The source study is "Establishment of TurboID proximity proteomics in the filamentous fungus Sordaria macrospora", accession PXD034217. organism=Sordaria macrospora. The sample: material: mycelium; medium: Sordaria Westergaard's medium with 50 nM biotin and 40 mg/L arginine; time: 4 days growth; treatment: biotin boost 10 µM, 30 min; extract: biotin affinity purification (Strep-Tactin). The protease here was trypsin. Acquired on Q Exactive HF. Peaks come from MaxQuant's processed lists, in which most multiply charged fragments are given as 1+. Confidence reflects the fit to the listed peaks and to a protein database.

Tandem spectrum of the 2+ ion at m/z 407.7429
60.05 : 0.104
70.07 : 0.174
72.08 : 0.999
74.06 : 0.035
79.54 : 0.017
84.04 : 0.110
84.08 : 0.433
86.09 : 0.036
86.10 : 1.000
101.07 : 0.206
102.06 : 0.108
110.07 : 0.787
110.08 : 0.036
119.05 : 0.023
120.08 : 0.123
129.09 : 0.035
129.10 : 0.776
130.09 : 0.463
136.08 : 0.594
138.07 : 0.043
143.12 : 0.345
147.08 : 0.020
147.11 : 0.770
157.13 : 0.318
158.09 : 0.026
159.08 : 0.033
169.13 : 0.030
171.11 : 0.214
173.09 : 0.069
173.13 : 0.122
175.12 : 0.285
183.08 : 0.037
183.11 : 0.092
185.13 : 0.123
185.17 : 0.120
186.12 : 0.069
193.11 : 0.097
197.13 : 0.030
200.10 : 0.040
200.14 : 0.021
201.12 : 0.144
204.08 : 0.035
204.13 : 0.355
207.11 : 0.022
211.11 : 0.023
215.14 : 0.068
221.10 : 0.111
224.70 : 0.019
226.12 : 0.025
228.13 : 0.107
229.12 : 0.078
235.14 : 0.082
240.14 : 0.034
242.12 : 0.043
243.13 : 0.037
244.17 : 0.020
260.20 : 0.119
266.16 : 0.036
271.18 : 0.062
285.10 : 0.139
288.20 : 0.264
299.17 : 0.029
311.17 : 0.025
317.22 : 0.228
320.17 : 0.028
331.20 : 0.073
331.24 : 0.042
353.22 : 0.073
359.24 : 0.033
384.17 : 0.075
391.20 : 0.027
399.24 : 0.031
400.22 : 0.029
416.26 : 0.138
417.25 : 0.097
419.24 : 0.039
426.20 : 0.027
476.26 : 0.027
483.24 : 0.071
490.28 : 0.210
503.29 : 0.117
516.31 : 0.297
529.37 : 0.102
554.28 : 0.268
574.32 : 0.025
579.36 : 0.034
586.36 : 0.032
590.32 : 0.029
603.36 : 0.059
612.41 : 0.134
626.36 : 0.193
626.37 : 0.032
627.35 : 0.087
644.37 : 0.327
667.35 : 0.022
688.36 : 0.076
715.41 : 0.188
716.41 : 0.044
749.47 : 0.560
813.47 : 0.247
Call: VAQVEIR
Confidence: almost certain
Not ruled out: -
Molecular formula: C35H63N11O11 | Explained intensity: 33% | Backbone bonds with an ion: 6 of 6 | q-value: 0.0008 | Order not fixed by the main ion series: none
Peaks accounted for:
86.10 immonium L/I
72.08 immonium V
143.12 a2
644.37 y5
516.31 y4
175.12 y1
288.20 y2
171.11 b2
101.07 immonium Q
626.36 y5-18
715.41 y6
84.04 immonium E-18
102.06 immonium E
417.25 y3
627.35 y5-17
271.18 a3
399.24 y3-18
299.17 b3
400.22 y3-17
158.09 y1-17